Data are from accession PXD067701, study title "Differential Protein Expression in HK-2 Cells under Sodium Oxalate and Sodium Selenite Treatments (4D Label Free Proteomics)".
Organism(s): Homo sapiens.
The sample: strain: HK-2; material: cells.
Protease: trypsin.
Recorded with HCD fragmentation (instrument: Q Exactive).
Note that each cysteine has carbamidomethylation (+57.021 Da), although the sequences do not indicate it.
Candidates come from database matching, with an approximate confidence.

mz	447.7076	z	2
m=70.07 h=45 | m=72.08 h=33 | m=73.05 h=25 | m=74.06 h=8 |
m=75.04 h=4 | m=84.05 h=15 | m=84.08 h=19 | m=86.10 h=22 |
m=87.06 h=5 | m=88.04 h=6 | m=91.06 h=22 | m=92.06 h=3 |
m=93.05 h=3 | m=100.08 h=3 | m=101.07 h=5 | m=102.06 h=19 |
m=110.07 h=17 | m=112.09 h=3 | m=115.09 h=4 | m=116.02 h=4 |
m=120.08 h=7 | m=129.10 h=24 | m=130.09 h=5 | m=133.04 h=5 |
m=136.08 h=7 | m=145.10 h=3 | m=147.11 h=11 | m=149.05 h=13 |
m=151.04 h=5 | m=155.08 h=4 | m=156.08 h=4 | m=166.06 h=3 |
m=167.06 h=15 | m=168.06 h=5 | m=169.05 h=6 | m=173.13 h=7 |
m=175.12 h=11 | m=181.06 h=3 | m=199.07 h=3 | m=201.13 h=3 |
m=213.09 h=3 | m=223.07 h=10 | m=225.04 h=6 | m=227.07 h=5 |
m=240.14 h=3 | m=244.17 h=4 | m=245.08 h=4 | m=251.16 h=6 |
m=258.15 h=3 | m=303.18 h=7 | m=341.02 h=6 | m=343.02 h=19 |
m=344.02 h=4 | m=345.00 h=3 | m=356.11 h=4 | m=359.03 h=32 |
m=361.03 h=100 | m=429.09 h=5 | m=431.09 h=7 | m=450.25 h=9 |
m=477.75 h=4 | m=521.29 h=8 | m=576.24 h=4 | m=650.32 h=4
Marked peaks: 84.05 is immonium E-18, 88.04 is immonium D, 101.07 is immonium Q, 102.06 is a1, 112.09 is immonium R-17, 120.08 is immonium F, 175.12 is y1, 245.08 is b2, 303.18 is y2, 356.11 is b3-18, 450.25 is y3, 521.29 is y4, 650.32 is y5
Candidate sequences:
- EDEAFQR | 70%
Observed mass: 893.401 Da